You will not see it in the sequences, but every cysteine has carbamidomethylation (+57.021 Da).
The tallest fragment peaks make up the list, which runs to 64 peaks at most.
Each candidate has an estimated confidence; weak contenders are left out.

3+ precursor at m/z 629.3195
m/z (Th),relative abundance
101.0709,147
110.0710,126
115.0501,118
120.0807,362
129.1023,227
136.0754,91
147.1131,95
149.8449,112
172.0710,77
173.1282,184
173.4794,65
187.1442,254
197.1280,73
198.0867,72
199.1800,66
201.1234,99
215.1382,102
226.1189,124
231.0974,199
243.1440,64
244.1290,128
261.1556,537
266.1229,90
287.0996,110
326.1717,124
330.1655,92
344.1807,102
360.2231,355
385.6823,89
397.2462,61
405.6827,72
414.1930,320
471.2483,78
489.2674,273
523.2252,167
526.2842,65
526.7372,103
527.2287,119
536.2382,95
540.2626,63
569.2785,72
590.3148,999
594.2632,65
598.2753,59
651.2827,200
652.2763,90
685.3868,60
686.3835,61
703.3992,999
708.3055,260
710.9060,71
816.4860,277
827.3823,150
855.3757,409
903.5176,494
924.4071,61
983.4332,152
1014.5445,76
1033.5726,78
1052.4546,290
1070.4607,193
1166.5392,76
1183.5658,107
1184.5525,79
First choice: GGGDVHQGFQSLLTEVNK
Conf.: high
Runners-up: none
Modifications: none
Intensity explained: 80%
Cleavages seen: 15 of 17
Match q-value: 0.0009
Observed mass: 1884.937 Da
Peptide ends: one end was not made by the enzyme
Order not shown by the fragments: V5-H6
Annotation:
147.11	y1+ +K
261.16	y2+ +N
360.22	y3+ +V
489.27	y4+ +E
590.31	y5+ +T
703.40	y6+ +L
816.49	y7+ +L
903.52	y8+ +S
115.05	b2+ +GG
172.07	b3+ +G
287.10	b4+ +D
523.23	b6+ +VH
651.28	b7+ +Q
708.31	b8+ +G
855.38	b9+ +F
983.43	b10+ +Q
1070.46	b11+ +S
129.10	y1-H2O+
243.14	y2-H2O+
244.13	y2-NH3+
685.39	y6-H2O+
1014.54	y9-NH3+
1052.45	b11-H2O+
526.74	b11-H2O++
527.23	b11-NH3++
827.38	a9+
173.13	int SL-CO
187.14	int LT-CO
197.13	int LT-H2O
201.12	int SL
215.14	int LT
231.10	int TE
266.12	int HQ
326.17	int LTE-H2O
330.17	int TEV
344.18	int LTE
101.07	immonium Q
110.07	immonium H
120.08	immonium F

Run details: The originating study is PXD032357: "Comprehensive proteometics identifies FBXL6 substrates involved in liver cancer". Sample source (organism): Mus musculus. Sample details: material: liver tissue; health: hepatocellular carcinoma. Digestion of the proteins employed trypsin. MS/MS on Orbitrap Fusion, fragmentation by HCD.